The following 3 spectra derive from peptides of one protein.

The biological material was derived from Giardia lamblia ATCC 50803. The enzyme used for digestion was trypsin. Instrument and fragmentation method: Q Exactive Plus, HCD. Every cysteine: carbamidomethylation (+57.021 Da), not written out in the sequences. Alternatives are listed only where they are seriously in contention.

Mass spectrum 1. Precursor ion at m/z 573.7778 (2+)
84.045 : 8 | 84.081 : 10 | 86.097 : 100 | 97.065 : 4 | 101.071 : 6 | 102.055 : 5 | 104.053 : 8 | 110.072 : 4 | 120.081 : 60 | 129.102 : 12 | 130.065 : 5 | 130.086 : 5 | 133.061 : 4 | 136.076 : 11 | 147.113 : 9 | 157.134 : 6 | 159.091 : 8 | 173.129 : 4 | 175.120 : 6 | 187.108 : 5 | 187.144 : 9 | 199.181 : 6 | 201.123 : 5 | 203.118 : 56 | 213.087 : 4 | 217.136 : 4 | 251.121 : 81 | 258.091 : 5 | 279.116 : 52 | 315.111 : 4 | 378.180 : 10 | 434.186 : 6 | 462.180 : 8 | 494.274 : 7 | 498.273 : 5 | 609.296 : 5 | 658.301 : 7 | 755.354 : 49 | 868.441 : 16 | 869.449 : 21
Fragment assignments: {"147.113": "y1 +K", "498.273": "y4 +GFF", "658.301": "y5 +C", "755.354": "y6 +P", "378.180": "y6²⁺", "868.441": "y7 +L", "279.116": "b2 +FM", "129.102": "y1-H2O", "130.086": "y1-NH3", "251.121": "a2", "258.091": "internal-PC", "315.111": "internal-PCG", "462.180": "internal-PCGF", "84.081": "imm(K-NH3)", "86.097": "imm(L/I)", "104.053": "imm(M)", "120.081": "imm(F)"}
Leading candidate: FMLPCGFFK - 99%

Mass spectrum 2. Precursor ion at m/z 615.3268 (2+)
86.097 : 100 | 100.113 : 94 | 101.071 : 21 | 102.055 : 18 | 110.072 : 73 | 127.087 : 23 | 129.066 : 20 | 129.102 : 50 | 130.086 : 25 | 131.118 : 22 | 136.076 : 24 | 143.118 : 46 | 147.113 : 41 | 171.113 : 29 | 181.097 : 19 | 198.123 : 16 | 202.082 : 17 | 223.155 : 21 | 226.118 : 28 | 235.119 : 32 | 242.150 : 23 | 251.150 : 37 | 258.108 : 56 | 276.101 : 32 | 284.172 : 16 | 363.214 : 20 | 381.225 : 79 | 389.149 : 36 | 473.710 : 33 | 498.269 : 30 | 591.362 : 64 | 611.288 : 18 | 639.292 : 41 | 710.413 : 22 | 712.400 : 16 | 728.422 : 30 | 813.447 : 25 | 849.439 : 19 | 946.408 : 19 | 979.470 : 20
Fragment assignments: {"147.113": "y1 +K", "284.172": "y2 +H", "381.225": "y3 +P", "591.362": "y5 +PL", "728.422": "y6 +H", "129.066": "b2 +AG", "258.108": "b3 +E", "389.149": "b4 +M", "639.292": "b6 +IH", "129.102": "y1-H2O", "130.086": "y1-NH3", "363.214": "y3-H2O", "101.071": "a2", "223.155": "internal-IH-CO", "235.119": "internal-HP", "251.150": "internal-IH", "86.097": "imm(L/I)", "102.055": "imm(E)", "110.072": "imm(H)"}
Leading candidate: AGEMIHPLPHK - 99%

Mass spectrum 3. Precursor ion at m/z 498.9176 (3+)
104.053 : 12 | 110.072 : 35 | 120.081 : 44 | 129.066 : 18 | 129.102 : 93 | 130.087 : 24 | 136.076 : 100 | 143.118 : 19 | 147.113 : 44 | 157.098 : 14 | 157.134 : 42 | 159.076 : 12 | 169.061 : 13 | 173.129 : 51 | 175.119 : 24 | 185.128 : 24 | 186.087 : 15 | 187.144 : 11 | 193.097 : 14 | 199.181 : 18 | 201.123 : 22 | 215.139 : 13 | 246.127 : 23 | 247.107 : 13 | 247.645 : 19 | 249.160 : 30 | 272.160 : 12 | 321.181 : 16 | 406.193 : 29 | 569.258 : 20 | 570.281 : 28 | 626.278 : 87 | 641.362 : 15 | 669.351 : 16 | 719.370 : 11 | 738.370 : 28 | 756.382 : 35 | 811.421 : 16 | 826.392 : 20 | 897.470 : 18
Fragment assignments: {"147.113": "y1 +K", "406.193": "y4 +GSD", "569.258": "y5 +Y", "626.278": "y6 +G", "826.392": "y8 +SI", "186.087": "b2 +GQ", "570.281": "b5 +RPM", "669.351": "b6 +V", "756.382": "b7 +S", "129.102": "y1-H2O", "130.087": "y1-NH3", "169.061": "b2-NH3", "738.370": "b7-H2O", "173.129": "internal-SI-CO", "201.123": "internal-SI", "104.053": "imm(M)", "136.076": "imm(Y)"}
Leading candidate: GQRPMVSIGYGSDK - 99%

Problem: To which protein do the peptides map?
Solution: Ribosomal protein L32 (GL50803_0014049, A8BMD9, Giardia intestinalis).

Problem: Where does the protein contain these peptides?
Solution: AGEMIHPLPHK (2-12), GQRPMVSIGYGSDK (53-66), FMLPCGFFK (70-78).

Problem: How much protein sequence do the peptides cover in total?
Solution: 25% of the sequence (34 out of 136 residues).